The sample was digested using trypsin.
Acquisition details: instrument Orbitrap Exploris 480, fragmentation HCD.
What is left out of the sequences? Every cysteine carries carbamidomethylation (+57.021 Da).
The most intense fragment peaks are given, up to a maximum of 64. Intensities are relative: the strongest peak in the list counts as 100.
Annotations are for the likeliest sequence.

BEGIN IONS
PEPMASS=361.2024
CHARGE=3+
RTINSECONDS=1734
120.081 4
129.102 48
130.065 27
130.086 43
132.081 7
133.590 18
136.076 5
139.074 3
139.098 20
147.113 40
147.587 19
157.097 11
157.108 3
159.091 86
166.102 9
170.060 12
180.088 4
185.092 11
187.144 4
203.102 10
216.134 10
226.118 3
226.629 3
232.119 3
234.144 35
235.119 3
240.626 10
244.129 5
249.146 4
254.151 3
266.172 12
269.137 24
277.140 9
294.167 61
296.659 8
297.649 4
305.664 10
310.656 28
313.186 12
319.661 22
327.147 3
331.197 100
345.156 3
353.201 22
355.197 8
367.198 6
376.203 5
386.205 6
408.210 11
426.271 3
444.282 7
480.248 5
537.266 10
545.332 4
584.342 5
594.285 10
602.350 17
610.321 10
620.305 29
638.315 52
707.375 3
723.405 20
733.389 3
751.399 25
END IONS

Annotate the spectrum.
331.20 → y3
159.09 → immonium W
294.17 → b2
638.32 → b5
129.10 → y1-H2O
130.09 → y1-NH3
147.11 → y1
234.14 → y2
620.31 → b5-H2O
310.66 → b5-H2O 2+
751.40 → b6
269.14 → b4 2+
319.66 → b5 2+
723.41 → a6
147.59 → b2 2+
602.35 → y6
313.19 → y3-H2O
266.17 → a2
185.09 → int. PS
157.10 → y3-H2O 2+
610.32 → a5
240.63 → b3 2+
216.13 → y2-H2O
537.27 → b4
277.14 → b2-NH3
166.10 → y3 2+
355.20 → precursor-H2O 3+
444.28 → y4
386.21 → y7-NH3 2+
367.20 → b6-H2O 2+
376.20 → b6 2+
584.34 → y6-H2O
480.25 → b3
545.33 → y5
733.39 → b6-H2O
345.16 → int. WGT
426.27 → y4-H2O
327.15 → int. WGT-H2O
139.07 → b2-NH3 2+

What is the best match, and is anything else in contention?
- RHWGTIPSK, firm, 99%

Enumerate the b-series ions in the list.
b2, b3, b4, b5 and b6.

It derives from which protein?
Disks large homolog 5 (LOC113497825, A0A7E5VZ57), residues 1561 to 1569.

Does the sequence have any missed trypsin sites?
Number missed: 1, directly after R1.